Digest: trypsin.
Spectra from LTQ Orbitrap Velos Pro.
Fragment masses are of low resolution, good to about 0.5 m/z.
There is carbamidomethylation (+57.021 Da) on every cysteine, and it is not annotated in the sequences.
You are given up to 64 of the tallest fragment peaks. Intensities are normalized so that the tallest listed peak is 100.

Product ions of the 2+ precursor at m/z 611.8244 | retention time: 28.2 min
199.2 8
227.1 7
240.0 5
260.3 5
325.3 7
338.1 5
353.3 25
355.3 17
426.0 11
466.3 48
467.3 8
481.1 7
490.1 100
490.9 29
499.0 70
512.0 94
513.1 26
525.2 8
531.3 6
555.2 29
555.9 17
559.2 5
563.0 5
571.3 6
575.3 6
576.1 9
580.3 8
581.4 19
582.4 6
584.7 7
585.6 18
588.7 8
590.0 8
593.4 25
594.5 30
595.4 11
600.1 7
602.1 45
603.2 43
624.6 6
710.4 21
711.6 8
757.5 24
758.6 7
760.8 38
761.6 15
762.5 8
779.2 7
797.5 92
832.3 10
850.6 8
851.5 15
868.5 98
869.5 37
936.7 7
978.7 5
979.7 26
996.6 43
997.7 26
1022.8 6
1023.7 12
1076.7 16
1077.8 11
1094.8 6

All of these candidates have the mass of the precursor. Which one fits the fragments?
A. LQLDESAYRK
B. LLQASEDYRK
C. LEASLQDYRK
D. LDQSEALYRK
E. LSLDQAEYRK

Option B: LLQASEDYRK.

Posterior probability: 99%
Peak assignments: a(2) (199.2), b(2) (227.1), b(3) (355.3), y(3) (466.3), y(3) iso1 (467.3), y(8)++ (499.0), y(4) (581.4), y(4) iso1 (582.4), y(5) (710.4), b(7) (757.5), b(7) iso1 (758.6), y(6) (797.5), y(7)-H2O (850.6), y(7)-NH3 (851.5), y(7) (868.5), y(7) iso1 (869.5), y(8) (996.6), y(8) iso1 (997.7), b(9) (1076.7), b(9) iso1 (1077.8)